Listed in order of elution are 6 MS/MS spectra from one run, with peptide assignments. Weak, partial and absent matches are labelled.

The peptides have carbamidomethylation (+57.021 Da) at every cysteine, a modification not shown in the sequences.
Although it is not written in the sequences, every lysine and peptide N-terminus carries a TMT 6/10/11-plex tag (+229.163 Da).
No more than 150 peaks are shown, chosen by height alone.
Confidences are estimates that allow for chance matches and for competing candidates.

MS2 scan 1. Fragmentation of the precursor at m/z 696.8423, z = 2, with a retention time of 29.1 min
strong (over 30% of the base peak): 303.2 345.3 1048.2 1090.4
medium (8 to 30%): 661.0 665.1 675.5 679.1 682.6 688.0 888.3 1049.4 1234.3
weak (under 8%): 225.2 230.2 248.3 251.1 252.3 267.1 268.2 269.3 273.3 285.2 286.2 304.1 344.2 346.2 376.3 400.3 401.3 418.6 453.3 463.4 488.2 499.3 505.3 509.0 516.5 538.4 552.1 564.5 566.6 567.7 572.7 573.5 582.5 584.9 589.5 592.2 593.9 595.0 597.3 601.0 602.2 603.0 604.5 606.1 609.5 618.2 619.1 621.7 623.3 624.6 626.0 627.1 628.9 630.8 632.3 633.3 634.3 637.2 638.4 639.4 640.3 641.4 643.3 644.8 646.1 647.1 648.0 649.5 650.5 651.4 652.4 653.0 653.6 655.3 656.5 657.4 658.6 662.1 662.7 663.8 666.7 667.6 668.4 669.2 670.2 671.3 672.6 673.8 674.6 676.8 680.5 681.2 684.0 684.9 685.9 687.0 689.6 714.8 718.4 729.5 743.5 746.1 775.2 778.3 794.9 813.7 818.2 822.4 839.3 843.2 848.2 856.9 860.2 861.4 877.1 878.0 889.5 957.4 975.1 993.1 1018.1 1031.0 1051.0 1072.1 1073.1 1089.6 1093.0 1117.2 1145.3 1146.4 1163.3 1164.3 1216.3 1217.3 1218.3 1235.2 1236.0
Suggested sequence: N[Deamidated]GNMAGISDQR [very high, 99%]
Modified residues: deamidation on N1; Calculated monoisotopic mass: 1391.6666 Da; Precursor mass error: +2.5 ppm; Share of listed intensity explained: 49%; Protein: Heparin cofactor 2 (SERPIND1, P05546)
Fragment matches: [(303.2, "y2"), (505.3, "y4"), (675.5, "y6"), (1048.2, "y10"), (345.3, "b1"), (647.1, "b4"), (718.4, "b5"), (775.2, "b6"), (888.3, "b7"), (1090.4, "b9"), (1218.3, "b10"), (688.0, "prec-H2O 2+"), (889.5, "b7 13C")]

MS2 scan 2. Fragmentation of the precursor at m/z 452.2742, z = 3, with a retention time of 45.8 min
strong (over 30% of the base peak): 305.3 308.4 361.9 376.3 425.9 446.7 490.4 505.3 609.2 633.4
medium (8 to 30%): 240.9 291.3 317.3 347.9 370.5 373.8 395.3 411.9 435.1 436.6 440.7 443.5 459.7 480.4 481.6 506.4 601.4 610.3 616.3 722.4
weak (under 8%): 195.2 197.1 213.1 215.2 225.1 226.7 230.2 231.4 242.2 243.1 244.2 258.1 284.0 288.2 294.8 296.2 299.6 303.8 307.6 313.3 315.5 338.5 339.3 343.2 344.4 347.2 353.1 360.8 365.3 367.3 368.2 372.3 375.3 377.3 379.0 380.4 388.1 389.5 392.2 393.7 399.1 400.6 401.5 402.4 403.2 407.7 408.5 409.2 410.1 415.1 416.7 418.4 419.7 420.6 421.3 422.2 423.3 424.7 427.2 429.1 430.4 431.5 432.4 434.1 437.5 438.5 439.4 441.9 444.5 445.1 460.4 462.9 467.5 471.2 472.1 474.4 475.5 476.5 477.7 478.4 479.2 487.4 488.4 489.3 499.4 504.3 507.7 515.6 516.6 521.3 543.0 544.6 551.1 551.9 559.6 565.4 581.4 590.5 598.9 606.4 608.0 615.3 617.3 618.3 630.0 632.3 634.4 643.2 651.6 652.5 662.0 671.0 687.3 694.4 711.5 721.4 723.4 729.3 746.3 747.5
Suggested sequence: LHELQEK [moderate, 65%]; LEHLQEK [very low, 20%]
Different peptides fit this precursor.
Fragment matches (first sequence): [(376.3, "y1"), (505.3, "y2"), (633.4, "y3"), (317.3, "y3 2+"), (373.8, "y4 2+"), (343.2, "b1"), (480.4, "b2"), (240.9, "b2 2+"), (609.2, "b3"), (305.3, "b3 2+"), (722.4, "b4"), (361.9, "b4 2+"), (425.9, "b5 2+"), (490.4, "b6 2+"), (615.3, "y3-H2O"), (616.3, "y3-NH3"), (377.3, "y1 13C"), (506.4, "y2 13C"), (610.3, "b3 13C"), (617.3, "y3-NH3 13C"), (634.4, "y3 13C"), (723.4, "b4 13C")]

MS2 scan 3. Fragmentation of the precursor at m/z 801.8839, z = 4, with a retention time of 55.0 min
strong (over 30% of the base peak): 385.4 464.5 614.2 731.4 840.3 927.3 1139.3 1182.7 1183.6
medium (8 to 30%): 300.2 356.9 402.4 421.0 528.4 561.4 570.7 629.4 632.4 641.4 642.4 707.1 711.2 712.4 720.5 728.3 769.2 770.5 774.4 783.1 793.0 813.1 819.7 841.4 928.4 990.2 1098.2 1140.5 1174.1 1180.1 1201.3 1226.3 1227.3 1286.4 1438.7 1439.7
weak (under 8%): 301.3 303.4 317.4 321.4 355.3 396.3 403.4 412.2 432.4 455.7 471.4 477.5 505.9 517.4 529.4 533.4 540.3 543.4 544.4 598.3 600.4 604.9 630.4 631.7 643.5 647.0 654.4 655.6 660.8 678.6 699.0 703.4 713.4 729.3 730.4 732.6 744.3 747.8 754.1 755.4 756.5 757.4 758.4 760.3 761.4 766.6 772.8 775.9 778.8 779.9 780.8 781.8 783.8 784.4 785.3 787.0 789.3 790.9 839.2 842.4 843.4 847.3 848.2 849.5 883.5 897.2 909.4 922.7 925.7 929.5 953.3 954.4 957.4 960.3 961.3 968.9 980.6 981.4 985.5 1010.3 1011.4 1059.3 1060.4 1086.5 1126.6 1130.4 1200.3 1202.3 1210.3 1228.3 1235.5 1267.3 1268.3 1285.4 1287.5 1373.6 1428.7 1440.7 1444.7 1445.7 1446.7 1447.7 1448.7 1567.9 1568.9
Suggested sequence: GP[Oxidation]P[Oxidation]GAAGAP[Oxidation]GPQGFQGPAGEP[Oxidation]GEP[Oxidation]GQTGPAGAR [moderate, 70%]
Fragment matches: [(629.4, "y7"), (927.3, "y10"), (464.5, "y10 2+"), (1226.3, "y13"), (614.2, "y13 2+"), (819.7, "y18 2+"), (1098.2, "y23 2+"), (1182.7, "y25 2+"), (641.4, "b5"), (712.4, "b6"), (769.2, "b7"), (385.4, "b7 2+"), (840.3, "b8"), (953.3, "b9"), (1010.3, "b10"), (1235.5, "b12"), (720.5, "b14 2+"), (813.1, "b16 2+"), (990.2, "b20 2+"), (1139.3, "b23 2+"), (909.4, "y10-H2O"), (1174.1, "y25-H2O 2+"), (356.9, "y4-NH3 or b6 2+"), (630.4, "y7 13C"), (642.4, "b5 13C"), (713.4, "b6 13C"), (841.4, "b8 13C"), (928.4, "y10 13C"), (954.4, "b9 13C"), (1227.3, "y13 13C")]

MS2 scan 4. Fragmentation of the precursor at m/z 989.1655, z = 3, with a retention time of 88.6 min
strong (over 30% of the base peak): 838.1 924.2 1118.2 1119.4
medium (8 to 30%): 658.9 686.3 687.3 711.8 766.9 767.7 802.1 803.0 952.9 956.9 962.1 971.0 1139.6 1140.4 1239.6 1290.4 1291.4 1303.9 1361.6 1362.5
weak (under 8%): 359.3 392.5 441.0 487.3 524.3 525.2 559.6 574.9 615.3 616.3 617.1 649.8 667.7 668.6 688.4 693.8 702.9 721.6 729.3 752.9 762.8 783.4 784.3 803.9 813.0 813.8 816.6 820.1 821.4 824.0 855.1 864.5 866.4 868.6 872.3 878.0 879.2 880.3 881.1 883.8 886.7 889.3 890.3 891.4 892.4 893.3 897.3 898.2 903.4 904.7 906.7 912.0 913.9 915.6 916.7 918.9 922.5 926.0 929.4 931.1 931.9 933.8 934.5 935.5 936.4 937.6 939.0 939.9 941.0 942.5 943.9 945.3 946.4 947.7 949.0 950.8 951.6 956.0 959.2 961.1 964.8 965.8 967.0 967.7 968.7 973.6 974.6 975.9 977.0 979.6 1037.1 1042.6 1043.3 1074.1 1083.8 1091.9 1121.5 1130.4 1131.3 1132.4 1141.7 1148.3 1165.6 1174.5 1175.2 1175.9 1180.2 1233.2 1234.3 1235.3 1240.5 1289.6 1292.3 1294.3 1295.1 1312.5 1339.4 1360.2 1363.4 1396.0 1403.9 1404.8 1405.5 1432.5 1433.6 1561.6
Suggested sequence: LRESETSVTTAQAAGDPEYLEQPSR at M+1 [very high, 99%]
Modified residues: only the fixed ones; Calculated monoisotopic mass: 2963.4675 Da; Share of listed intensity explained: 33%; Protein: Ubiquitin carboxyl-terminal hydrolase 25 (USP25, Q9UHP3)
Fragment matches: [(892.4, "y7"), (1118.2, "y9"), (1290.4, "y11"), (1361.6, "y12"), (1432.5, "y13"), (945.3, "b6"), (766.9, "b12 2+"), (802.1, "b13 2+"), (838.1, "b14 2+"), (924.2, "b16 2+"), (1239.6, "b21 2+"), (1303.9, "b22 2+"), (946.4, "b6 13C"), (1291.4, "y11 13C"), (1362.5, "y12 13C"), (1433.6, "y13 13C")]

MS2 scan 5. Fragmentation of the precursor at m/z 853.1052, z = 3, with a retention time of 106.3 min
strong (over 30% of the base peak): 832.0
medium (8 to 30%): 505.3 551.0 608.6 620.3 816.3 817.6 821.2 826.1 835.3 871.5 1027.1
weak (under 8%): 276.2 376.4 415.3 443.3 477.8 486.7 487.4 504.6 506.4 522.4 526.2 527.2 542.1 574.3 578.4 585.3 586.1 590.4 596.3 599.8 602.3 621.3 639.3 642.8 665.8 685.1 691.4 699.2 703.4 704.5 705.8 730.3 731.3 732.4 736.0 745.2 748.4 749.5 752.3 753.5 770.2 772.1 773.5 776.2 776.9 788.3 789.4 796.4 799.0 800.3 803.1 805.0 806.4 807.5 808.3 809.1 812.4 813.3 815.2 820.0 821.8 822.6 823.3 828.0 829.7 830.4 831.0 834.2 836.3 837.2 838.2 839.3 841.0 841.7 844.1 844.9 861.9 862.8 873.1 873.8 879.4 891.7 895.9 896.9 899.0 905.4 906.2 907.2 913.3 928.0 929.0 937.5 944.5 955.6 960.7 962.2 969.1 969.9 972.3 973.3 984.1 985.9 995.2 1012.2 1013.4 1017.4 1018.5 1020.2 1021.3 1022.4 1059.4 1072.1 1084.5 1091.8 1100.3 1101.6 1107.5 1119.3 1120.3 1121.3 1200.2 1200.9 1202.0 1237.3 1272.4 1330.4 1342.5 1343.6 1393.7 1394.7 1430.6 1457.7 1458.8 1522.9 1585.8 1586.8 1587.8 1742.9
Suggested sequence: NVM[Oxidation]LLPVGSADDGAHSQN[Deamidated]EK [very high, 98%]
Modified residues: oxidation on M3 and deamidation on N18; Calculated monoisotopic mass: 2556.2896 Da; Precursor mass error: +1.6 ppm; Share of listed intensity explained: 30%; Protein: Cytosolic non-specific dipeptidase (CNDP2, Q96KP4)
Fragment matches: [(376.4, "y1"), (505.3, "y2"), (620.3, "y3"), (748.4, "y4"), (835.3, "y5"), (551.0, "y8 2+"), (608.6, "y9 2+"), (665.8, "y10 2+"), (773.5, "y13 2+"), (871.5, "y15 2+"), (928.0, "y16 2+"), (590.4, "b3"), (703.4, "b4"), (816.3, "b5"), (1342.5, "b11"), (1457.7, "b12"), (1585.8, "b14"), (861.9, "b15 2+"), (905.4, "b16 2+"), (1027.1, "b18 2+"), (731.3, "y4-NH3"), (506.4, "y2 13C"), (621.3, "y3 13C"), (704.5, "b4 13C"), (732.4, "y4-NH3 13C"), (749.5, "y4 13C"), (836.3, "y5 13C"), (1343.6, "b11 13C"), (1586.8, "b14 13C")]

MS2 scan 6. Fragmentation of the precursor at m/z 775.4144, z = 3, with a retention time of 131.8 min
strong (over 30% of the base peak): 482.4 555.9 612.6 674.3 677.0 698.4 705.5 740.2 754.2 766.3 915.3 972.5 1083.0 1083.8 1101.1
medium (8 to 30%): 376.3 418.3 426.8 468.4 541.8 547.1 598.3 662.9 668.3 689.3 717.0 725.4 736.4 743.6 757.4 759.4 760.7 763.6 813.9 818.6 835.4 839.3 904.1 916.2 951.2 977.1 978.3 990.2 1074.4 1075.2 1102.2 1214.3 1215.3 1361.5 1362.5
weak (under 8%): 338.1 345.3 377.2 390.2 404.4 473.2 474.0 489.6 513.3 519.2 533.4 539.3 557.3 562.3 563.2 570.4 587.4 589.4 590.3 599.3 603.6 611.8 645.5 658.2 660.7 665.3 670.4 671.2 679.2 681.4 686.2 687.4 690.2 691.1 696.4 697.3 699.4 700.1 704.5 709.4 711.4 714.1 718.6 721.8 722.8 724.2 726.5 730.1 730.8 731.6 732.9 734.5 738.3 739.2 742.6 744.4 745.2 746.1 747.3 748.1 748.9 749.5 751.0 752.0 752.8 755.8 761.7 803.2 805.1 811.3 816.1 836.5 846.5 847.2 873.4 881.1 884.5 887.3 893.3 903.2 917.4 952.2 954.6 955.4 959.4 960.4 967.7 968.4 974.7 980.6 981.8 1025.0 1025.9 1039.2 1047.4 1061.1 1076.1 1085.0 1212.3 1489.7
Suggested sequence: GILGQHQFLEGPEGIENTR [very high, 99%]
Modified residues: only the fixed ones; Calculated monoisotopic mass: 2323.2123 Da; Precursor mass error: +3.9 ppm; Share of listed intensity explained: 47%; Protein: Integrin alpha-2 (ITGA2, P17301)
Fragment matches: [(390.2, "y3"), (519.2, "y4"), (689.3, "y6"), (915.3, "y8"), (972.5, "y9"), (1101.1, "y10"), (1214.3, "y11"), (1361.5, "y12"), (813.9, "y14 2+"), (513.3, "b3"), (570.4, "b4"), (698.4, "b5"), (835.4, "b6"), (418.3, "b6 2+"), (482.4, "b7 2+"), (555.9, "b8 2+"), (612.6, "b9 2+"), (677.0, "b10 2+"), (705.5, "b11 2+"), (754.2, "b12 2+"), (818.6, "b13 2+"), (736.4, "y13-H2O 2+"), (668.3, "b10-NH3 2+ or b10-H2O 2+"), (690.2, "y6 13C"), (699.4, "b5 13C"), (836.5, "b6 13C"), (916.2, "y8 13C"), (1102.2, "y10 13C"), (1215.3, "y11 13C"), (1362.5, "y12 13C")]

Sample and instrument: Taxonomy: Homo sapiens. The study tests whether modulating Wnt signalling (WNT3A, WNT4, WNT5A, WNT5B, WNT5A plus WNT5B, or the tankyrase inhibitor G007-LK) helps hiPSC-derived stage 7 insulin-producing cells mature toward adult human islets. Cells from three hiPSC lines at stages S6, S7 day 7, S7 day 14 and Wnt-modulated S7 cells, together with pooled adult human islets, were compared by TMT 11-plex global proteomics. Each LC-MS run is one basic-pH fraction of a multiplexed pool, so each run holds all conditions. Sample details: run type: fraction series; material: hiPSC-derived pancreatic endocrine cells and adult pancreatic islets (mixed in TMT pool); extract: basic pH reversed-phase peptide fraction. The proteins were cleaved with trypsin. Acquired on Orbitrap Fusion with CID. Low-resolution MS/MS; allow 0.5 m/z on fragment masses.